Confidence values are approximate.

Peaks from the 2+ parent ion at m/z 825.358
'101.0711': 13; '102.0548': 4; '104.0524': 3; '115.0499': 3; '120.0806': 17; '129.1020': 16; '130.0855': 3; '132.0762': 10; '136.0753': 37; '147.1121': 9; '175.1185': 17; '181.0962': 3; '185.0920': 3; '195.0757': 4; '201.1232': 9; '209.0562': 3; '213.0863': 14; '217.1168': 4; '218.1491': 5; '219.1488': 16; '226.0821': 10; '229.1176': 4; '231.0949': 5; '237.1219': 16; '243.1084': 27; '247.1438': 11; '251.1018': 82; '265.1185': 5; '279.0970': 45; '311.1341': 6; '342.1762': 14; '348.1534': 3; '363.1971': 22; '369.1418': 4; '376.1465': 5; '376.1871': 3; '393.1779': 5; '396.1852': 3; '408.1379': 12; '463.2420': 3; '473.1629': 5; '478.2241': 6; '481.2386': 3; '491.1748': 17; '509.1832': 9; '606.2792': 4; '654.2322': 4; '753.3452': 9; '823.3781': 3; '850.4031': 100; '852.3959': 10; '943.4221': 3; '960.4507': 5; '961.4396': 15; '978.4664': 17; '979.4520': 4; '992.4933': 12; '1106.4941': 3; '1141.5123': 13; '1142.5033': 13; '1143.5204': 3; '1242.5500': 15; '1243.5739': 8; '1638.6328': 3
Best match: DYETYQPFQN(+0.98)STR
Estimated probability: 99%
Competing matches: none close
PTMs: deamidation on N10 | Chemical formula: C72H100N18O27 | Matched intensity: 65% | Organism: Homo sapiens
Peak annotations: 175.1185 (y_1); 363.1971 (y_3); 478.2241 (y_4); 606.2792 (y_5); 753.3452 (y_6); 850.4031 (y_7); 978.4664 (y_8); 1141.5123 (y_9); 279.0970 (b_2); 408.1379 (b_3); 509.1832 (b_4); 960.4507 (y_8-H2O); 961.4396 (y_8-NH3); 491.1748 (b_4-H2O); 654.2322 (b_5-H2O); 251.1018 (a_2); 213.0863 (int ET-H2O); 231.0949 (int ET); 237.1219 (int TY-CO); 265.1185 (int TY); 393.1779 (int TYQ); 101.0711 (immonium Q); 102.0548 (immonium E); 120.0806 (immonium F); 136.0753 (immonium Y)

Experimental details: Organism: Homo sapiens. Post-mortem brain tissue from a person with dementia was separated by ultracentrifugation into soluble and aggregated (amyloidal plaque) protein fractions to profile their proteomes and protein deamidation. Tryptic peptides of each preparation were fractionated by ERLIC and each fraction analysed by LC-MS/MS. Experimental condition: run type: fraction series; material: post-mortem brain tissue; clinical group: dementia; fraction: ERLIC fraction 14. Enzyme used for proteolysis: trypsin. Acquired with HCD fragmentation.